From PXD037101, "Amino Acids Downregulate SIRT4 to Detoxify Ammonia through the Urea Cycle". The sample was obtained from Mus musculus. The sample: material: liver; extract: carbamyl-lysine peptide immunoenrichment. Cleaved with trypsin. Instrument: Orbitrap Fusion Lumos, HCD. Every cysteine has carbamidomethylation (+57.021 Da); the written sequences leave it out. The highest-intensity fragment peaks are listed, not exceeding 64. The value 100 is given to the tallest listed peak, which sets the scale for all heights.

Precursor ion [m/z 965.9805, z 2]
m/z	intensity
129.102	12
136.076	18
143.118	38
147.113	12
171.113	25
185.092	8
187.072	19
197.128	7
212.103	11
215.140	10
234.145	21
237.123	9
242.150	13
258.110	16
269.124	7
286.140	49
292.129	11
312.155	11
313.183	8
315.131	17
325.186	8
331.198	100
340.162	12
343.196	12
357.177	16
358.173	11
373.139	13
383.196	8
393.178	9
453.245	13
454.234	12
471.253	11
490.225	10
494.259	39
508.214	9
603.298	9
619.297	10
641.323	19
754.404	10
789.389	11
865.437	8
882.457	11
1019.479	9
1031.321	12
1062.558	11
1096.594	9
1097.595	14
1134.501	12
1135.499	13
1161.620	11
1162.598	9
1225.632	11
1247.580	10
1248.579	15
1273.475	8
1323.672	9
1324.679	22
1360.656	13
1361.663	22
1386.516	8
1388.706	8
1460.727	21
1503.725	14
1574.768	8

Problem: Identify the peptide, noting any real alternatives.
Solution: GIDAADYQ[+0.9840]TIQIFYPSK
Match confidence: good
Other contenders: GIDAADYQTIQ[+0.9840]IFYPSK [speculative]

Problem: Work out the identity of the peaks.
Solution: [(129.102, "y(1)-H2O+"), (136.076, "imm Y"), (143.118, "a(2)+"), (147.113, "y(1)+"), (171.113, "b(2)+"), (185.092, "PS internal"), (187.072, "DA internal"), (197.128, "TI-H2O internal"), (215.140, "TI internal"), (234.145, "y(2)+"), (242.150, "IQ internal"), (258.110, "DAA internal"), (286.140, "b(3)+"), (313.183, "y(3)-H2O+"), (325.186, "TIQ-H2O internal"), (331.198, "y(3)+"), (343.196, "TIQ internal"), (357.177, "b(4)+"), (494.259, "y(4)+"), (641.323, "y(5)+"), (754.404, "y(6)+"), (865.437, "y(7)-NH3+"), (882.457, "y(7)+"), (1096.594, "y(9)+"), (1225.632, "y(10)+"), (1388.706, "y(11)+"), (1503.725, "y(12)+"), (1574.768, "y(13)+")]